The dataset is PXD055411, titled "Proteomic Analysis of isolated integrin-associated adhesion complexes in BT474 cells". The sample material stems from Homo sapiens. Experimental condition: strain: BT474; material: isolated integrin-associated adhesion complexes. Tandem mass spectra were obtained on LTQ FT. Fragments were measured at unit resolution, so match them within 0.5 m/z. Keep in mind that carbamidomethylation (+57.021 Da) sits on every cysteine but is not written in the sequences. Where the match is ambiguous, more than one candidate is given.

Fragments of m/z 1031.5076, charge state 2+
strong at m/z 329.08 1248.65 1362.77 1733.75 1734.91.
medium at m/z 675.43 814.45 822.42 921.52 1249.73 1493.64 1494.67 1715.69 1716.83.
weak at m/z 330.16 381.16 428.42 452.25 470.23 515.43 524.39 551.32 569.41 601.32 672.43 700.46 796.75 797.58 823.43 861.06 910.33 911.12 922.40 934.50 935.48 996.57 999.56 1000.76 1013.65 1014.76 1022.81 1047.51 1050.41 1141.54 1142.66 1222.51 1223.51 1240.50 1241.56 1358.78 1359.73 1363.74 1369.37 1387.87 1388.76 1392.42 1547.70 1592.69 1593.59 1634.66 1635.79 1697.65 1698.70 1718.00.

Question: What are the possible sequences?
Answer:
1) ELVGAVMNPTEVFCSVPGR (99%)

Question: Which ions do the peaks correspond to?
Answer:
329.08 → y3 +PGR
428.42 → y4 +V
515.43 → y5 +S
675.43 → y6 +C
822.42 → y7 +F
921.52 → y8 +V
1050.41 → y9 +E
1248.65 → y11 +PT
1362.77 → y12 +N
1493.64 → y13 +M
1592.69 → y14 +V
861.06 → y16++ +GA
470.23 → b5
569.41 → b6 +V
700.46 → b7 +M
814.45 → b8 +N
1141.54 → b11 +PTE
1240.50 → b12 +V
1387.87 → b13 +F
1547.70 → b14 +C
1634.66 → b15 +S
1733.75 → b16 +V
381.16 → b4-H2O
452.25 → b5-H2O
551.32 → b6-H2O
1222.51 → b12-H2O
1223.51 → b12-NH3
1715.69 → b16-H2O
672.43 → a7
1359.73 → a13
823.43 → y7 isotope
922.40 → y8 isotope
1142.66 → b11 isotope
1241.56 → b12 isotope
1249.73 → y11 isotope
1363.74 → y12 isotope
1388.76 → b13 isotope
1494.67 → y13 isotope
1593.59 → y14 isotope
1635.79 → b15 isotope
1734.91 → b16 isotope

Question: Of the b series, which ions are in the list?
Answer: b5, b6, b7, b8, b11, b12, b13, b14, b15 and b16.

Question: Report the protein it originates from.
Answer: Transcription factor AP-2 gamma (TFAP2C, Q92754), residues 212 to 230.

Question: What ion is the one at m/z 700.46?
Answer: The peak at m/z 700.46 is assigned to b7, which represents the first 7 residues (ELVGAVM), charge 1+.

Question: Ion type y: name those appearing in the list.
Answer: y3, y4, y5, y6, y7, y8, y9, y11, y12, y13, y14 and y16.